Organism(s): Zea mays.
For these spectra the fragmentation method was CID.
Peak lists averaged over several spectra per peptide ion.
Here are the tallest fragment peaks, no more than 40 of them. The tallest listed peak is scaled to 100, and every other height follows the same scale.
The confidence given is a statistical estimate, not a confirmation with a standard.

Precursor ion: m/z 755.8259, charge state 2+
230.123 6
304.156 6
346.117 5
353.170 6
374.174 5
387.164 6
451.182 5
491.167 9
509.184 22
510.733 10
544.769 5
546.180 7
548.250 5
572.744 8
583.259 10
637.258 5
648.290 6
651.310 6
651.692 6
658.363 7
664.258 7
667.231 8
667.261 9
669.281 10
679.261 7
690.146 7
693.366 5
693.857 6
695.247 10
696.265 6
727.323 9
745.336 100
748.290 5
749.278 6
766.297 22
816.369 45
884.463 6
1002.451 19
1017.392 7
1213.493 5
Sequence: EDTYWAPTAEDGR (strong)
Modifications: none
Share of listed intensity explained: 63%
Bond coverage: 5 of 12
Order not shown by the fragments: E1-T3, T8-R13
Annotated peaks: {"b3": 346.12, "b4-H2O": 491.17, "b4": 509.18, "y10^2": 583.26, "y6": 648.29, "a5": 667.26, "b5": 695.25, "y7-H2O": 727.32, "y7": 745.34, "b6-H2O": 748.29, "b6": 766.30, "y8": 816.37, "y9": 1002.45, "b9-H2O": 1017.39}